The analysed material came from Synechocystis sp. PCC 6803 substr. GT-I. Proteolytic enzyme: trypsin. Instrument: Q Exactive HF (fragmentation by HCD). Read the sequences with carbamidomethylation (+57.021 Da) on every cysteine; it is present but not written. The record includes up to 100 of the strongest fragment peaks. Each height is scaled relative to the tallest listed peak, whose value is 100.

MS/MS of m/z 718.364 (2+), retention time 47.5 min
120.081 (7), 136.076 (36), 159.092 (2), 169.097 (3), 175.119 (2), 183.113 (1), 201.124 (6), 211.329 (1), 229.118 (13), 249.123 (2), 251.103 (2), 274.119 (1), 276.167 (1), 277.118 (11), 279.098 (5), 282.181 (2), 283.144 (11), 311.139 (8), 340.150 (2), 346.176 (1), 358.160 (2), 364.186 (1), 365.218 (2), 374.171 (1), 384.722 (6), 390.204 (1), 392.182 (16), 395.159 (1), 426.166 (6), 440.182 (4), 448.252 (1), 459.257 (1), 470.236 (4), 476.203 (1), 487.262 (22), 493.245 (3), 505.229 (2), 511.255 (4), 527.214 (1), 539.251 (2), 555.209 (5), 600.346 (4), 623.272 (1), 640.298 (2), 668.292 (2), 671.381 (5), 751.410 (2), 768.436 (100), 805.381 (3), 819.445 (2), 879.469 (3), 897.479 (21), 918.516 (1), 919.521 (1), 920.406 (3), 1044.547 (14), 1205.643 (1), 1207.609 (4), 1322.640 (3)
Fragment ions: 120.081 = imm(F); 136.076 = imm(Y); 169.097 = PA internal; 175.119 = y1; 201.124 = a2; 229.118 = b2; 249.123 = FE-CO internal; 251.103 = DY-CO internal; 276.167 = y2; 277.118 = FE internal; 279.098 = DY internal; 282.181 = PAL internal; 283.144 = YF-CO internal; 311.139 = YF internal; 364.186 = a3; 374.171 = b3-H2O; 384.722 = y7++; 392.182 = b3; 426.166 = DYF internal; 440.182 = YFE internal; 470.236 = y4-NH3; 487.262 = y4; 511.255 = a4; 539.251 = b4; 555.209 = DYFE internal; 600.346 = y5; 640.298 = a5; 668.292 = b5; 671.381 = y6; 751.410 = y7-NH3; 768.436 = y7; 879.469 = y8-H2O; 897.479 = y8; 1044.547 = y9; 1207.609 = y10; 1322.640 = y11
First choice: IDYFEPALPNTR (99%)
Chemical formula: C66H98N16O20 | Calculated mass: 1434.7143 Da | Cleavages seen: 10 of 11 | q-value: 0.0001 | Protein match: Slr0443 protein (slr0443, P74379) | Measured neutral mass: 1434.713 Da